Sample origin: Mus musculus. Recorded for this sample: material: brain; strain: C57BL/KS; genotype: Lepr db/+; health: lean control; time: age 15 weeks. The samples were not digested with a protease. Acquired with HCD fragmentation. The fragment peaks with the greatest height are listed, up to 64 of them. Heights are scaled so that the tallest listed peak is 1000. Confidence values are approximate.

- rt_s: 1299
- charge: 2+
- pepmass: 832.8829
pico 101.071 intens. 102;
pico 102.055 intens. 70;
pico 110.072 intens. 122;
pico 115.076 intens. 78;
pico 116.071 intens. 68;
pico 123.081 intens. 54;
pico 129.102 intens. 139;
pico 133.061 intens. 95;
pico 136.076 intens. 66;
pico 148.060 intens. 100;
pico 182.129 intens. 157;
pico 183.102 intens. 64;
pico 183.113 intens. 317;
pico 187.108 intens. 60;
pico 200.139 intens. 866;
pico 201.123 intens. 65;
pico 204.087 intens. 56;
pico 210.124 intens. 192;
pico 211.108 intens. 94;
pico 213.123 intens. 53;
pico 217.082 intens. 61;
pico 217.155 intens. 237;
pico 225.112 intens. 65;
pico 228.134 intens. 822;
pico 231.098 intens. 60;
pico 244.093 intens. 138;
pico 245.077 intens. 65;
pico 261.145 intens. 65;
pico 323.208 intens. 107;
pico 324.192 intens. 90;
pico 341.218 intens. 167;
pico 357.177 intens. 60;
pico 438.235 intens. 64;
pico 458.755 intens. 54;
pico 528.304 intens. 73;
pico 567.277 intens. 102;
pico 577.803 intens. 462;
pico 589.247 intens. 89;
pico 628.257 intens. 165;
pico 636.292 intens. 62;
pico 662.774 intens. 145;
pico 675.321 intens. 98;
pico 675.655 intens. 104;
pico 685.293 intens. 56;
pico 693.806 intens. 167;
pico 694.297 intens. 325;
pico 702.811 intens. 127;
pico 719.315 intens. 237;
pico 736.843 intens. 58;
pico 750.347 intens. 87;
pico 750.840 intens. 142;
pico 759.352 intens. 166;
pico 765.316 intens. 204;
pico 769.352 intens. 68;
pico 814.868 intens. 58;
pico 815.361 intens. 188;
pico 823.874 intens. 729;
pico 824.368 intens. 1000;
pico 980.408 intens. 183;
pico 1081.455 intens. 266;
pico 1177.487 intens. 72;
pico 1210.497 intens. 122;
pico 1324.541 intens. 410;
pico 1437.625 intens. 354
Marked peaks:
y1: 148.060
y2: 261.145
y5: 628.257
y6: 765.316
y8: 980.408
y9: 1081.455
y10: 1210.497
y11: 1324.541
y11(2+): 662.774
y12: 1437.625
y12(2+): 719.315
b2: 228.134
b3: 341.218
b12(2+): 702.811
b13(2+): 759.352
b2-H2O: 210.124
b2-NH3: 211.108
b3-H2O: 323.208
b3-NH3: 324.192
b4-NH3: 438.235
b5-NH3: 567.277
b11-H2O(2+): 636.292
b12-H2O(2+): 693.806
b12-NH3(2+): 694.297
b13-H2O(2+): 750.347
b13-NH3(2+): 750.840
a1: 101.071
a2: 200.139
parent-H2O(2+): 823.874
parent-NH3(2+): 824.368
int ET: 231.098
int NE: 244.093
int INE: 357.177
imm. E: 102.055
imm. H: 110.072
Potential peptides:
* QVINETSQHHDDLE: 99%
Mods: none
Formula: C68H105N21O28
Error: +4.5 ppm
Explained intensity: 72%
Bonds covered: 9 of 13
Taxon: Mus musculus
Order not shown by the fragments: Q1-V2, S7-Q8, H10-D12